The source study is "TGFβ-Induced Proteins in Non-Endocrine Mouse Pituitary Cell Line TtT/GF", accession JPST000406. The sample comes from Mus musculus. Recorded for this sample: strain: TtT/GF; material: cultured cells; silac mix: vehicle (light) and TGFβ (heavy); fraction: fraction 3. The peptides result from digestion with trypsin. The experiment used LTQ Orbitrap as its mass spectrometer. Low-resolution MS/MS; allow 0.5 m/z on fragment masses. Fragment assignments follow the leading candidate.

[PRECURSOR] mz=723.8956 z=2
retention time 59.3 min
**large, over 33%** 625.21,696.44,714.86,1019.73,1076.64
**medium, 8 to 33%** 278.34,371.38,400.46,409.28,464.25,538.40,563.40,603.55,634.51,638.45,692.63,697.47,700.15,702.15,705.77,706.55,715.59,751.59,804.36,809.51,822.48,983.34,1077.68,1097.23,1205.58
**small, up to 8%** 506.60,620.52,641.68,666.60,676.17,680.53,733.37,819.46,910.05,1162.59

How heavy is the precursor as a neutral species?
Take the m/z, subtract 1.00728, multiply what remains by 2, and you get 1445.777 Da.

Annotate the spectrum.
1076.64 is y10, 696.44 is y6, 625.21 is y5, 1019.73 is y9, 714.86 is precursor-H2O 2+, 809.51 is y7, 822.48 is b9, 697.47 is y6 isotope, 751.59 is b8, 603.55 is y11 2+, 1077.68 is y10 isotope, 409.28 is y3, 371.38 is b4, 538.40 is y4, 1205.58 is y11, 638.45 is b7, 733.37 is b8-H2O, 620.52 is b7-H2O

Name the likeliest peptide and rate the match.
AGIEGPLLASEVER(+6.02), 99%

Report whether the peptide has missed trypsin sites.
Missed sites: 0.